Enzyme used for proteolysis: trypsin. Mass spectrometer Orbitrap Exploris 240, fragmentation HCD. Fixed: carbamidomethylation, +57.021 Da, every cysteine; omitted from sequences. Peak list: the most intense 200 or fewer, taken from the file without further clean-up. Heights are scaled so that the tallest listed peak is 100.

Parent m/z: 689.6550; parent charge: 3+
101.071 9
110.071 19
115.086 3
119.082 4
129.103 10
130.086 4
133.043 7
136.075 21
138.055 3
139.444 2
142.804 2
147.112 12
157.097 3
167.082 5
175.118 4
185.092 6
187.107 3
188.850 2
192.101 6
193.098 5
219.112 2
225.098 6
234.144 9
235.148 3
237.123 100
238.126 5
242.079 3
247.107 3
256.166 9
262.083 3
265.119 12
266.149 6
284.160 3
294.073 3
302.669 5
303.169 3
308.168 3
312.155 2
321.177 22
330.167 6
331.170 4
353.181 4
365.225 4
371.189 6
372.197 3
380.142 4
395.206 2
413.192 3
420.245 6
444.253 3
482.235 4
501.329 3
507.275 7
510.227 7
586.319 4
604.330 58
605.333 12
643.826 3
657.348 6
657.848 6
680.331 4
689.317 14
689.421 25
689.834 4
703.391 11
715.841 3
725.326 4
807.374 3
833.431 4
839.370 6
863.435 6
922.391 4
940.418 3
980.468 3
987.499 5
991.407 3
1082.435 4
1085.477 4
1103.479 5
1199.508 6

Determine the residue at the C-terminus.
Residue: lysine (K).

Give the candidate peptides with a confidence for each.
TYDSGIHSGANTCVPSVSSK
Probability correct: 99%
Runners-up: -

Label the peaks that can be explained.
110.07 -> immonium H, 129.10 -> y1-18, 130.09 -> y1-17, 133.04 -> immonium C(cam), 136.08 -> immonium Y, 147.11 -> y1, 157.10 -> int. PS-28, 167.08 -> int. PS-18, 185.09 -> int. PS, 187.11 -> int. SV, 225.10 -> int. HS, 234.14 -> y2, 235.15 -> y2 iso1, 237.12 -> a2, 238.13 -> a2 iso1, 247.11 -> b2-18, 265.12 -> b2, 266.15 -> int. VPS-18, 284.16 -> int. VPS, 302.67 -> y6^2+, 303.17 -> y3-18, 321.18 -> y3, 380.14 -> b3, 395.21 -> int. SGIH, 420.25 -> y4, 507.28 -> y5, 586.32 -> y6-18, 604.33 -> y6, 605.33 -> y6 iso1, 703.39 -> y7, 715.84 -> y14^2+, 863.44 -> y8, 1085.48 -> b11-18, 1103.48 -> b11

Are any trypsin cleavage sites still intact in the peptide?
It has none.

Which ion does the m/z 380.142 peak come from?
The signal at m/z 380.142 corresponds to b3, namely the first 3 residues (TYD), charge 1+.

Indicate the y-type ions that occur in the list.
y1, y2, y3, y4, y5, y6, y7, y8 and y14.

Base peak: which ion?
mz=237.123; ion=a2; description=the first 2 residues (TY), charge 1+, minus CO